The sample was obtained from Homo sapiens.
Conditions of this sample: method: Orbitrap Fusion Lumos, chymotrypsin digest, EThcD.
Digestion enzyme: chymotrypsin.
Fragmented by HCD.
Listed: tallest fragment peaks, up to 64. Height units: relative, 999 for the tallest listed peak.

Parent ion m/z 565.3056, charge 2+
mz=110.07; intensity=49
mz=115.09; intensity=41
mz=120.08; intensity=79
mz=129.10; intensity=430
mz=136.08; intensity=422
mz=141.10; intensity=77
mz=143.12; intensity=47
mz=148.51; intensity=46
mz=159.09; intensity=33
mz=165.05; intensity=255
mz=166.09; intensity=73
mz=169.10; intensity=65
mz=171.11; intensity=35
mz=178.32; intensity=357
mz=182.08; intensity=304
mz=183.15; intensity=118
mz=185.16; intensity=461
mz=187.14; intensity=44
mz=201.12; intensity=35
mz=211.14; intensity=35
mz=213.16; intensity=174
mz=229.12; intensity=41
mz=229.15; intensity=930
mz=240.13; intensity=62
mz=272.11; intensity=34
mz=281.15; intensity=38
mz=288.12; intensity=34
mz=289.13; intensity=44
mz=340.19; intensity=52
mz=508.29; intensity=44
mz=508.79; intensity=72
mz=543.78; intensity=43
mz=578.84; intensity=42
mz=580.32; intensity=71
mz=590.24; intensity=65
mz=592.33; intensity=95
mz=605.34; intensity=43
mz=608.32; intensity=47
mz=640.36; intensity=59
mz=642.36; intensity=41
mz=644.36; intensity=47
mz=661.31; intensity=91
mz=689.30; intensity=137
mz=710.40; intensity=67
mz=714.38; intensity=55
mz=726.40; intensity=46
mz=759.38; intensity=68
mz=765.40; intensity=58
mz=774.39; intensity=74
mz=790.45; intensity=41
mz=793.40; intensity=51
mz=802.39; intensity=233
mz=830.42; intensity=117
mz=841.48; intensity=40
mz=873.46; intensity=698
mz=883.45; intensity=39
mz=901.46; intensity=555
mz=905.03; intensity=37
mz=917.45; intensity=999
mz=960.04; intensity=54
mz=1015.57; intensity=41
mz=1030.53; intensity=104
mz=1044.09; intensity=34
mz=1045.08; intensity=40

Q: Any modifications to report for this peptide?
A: Yes, modified as follows: carbamidomethylation on C7.

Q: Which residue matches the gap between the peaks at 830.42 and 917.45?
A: Observed 87.03, residue mass 87.03, matched to serine (S).

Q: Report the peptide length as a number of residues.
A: Residues: 10.

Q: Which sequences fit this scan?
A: VLSADRC(cam)VPL, 0.99

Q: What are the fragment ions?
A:
- 917.45: y8
- 229.15: y2
- 873.46: a8
- 901.46: b8
- 185.16: a2
- 802.39: b7
- 213.16: b2
- 830.42: y7
- 1030.53: y9
- 774.39: a7
- 759.38: y6
- 644.36: y5
- 642.36: b6
- 883.45: b8-H2O
- 201.12: int(LS)
- 211.14: y2-H2O

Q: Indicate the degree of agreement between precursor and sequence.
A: Theoretical m/z = 565.3053, thus error = +0.5 ppm.

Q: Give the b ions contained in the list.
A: b2, b6, b7 and b8.

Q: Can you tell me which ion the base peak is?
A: The ion y8 gives the peak at m/z 917.45; it corresponds to the last 8 residues (SADRCVPL), charge 1+.

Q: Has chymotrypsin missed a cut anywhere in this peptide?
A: 1 found, after L2.